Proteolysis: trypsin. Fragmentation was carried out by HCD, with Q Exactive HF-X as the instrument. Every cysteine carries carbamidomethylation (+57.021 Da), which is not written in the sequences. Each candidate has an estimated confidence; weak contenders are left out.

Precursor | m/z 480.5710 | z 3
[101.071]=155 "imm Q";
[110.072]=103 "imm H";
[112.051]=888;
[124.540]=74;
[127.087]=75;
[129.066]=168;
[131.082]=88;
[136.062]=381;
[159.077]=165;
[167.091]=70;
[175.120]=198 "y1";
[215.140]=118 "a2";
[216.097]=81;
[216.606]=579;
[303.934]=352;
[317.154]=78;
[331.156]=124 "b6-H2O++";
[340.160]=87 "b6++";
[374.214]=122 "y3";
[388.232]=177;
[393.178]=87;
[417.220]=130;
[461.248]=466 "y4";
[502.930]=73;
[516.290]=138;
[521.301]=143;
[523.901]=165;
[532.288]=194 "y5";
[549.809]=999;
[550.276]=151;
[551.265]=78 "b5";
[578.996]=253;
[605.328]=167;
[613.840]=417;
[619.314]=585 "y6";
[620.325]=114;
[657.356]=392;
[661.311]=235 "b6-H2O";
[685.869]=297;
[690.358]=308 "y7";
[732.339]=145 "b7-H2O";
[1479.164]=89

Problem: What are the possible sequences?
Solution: ELGHNQAASASAQR
Confidence: 0.99

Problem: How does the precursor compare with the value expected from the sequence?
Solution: Theory gives m/z 480.5710; the error is then -0.1 ppm.

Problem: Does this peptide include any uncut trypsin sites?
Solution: Missed sites: 0.

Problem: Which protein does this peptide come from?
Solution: Nuclear mitotic apparatus protein 1 (Numa1, E9Q7G0), residues 1173 to 1186.